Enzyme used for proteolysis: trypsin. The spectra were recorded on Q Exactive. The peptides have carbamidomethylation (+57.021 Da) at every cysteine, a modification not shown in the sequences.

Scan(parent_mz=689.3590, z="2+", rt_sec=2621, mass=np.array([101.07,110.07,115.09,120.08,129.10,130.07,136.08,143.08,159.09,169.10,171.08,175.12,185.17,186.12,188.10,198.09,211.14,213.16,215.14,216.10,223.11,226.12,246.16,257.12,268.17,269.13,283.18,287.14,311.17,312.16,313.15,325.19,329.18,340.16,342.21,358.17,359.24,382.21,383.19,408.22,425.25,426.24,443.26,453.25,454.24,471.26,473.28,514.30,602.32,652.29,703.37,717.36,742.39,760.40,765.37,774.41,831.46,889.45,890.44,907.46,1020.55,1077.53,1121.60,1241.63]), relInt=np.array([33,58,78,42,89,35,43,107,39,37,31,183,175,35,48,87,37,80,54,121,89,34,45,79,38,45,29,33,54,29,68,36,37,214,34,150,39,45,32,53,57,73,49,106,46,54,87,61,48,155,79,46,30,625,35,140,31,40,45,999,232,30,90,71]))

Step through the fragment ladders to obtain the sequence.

The precursor at m/z 689.3590, charge 2+, has a neutral mass of 1376.703 Da.

y ions read from the C-terminal end; the starting point is water plus a proton (19.018):
y1 175.12: +156.10 = R
y2 246.16: +71.04 = A
y3 359.24: +113.08 = L/I
y4 473.28: +114.04 = N
y5 602.32: +129.04 = E
y6 703.37: +101.05 = T
y7 760.40: +57.03 = G
y8 907.46: +147.06 = F
y9 1020.55: +113.09 = L/I
y10 1121.60: +101.05 = T
Last y ion to MH+: 256.11 = maybe Q + Q

Reading from the N-terminal end, the b series starts at a proton (1.007):
b2 143.08: +142.07 = maybe A + A
b3 257.12: +114.04 = N
b4 358.17: +101.05 = T
b5 471.26: +113.09 = L/I

Sequence with mass gaps: <142.07>NTLFGTENLAR. Any L could be I.

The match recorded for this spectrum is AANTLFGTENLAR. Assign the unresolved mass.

AA accounts for the 142.07 gap (calc. 142.074).
The whole peptide comes to 1376.705 Da, against 1376.703 measured.

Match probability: 99%
Assigned peaks:
m/z 115.09: a_2
m/z 120.08: imm. F
m/z 143.08: b_2
m/z 175.12: y_1
m/z 188.10: NT-CO internal
m/z 198.09: NT-H2O internal
m/z 215.14: TL internal
m/z 216.10: NT internal
m/z 246.16: y_2
m/z 257.12: b_3
m/z 269.13: ANT-H2O internal
m/z 287.14: ANT internal
m/z 311.17: NTL-H2O internal
m/z 329.18: NTL internal
m/z 340.16: b_4-H2O
m/z 358.17: b_4
m/z 359.24: y_3
m/z 443.26: a_5
m/z 453.25: b_5-H2O
m/z 454.24: y_8^2+
m/z 471.26: b_5
m/z 473.28: y_4
m/z 602.32: y_5
m/z 703.37: y_6
m/z 742.39: y_7-H2O
m/z 760.40: y_7
m/z 889.45: y_8-H2O
m/z 890.44: y_8-NH3
m/z 907.46: y_8
m/z 1020.55: y_9
m/z 1121.60: y_10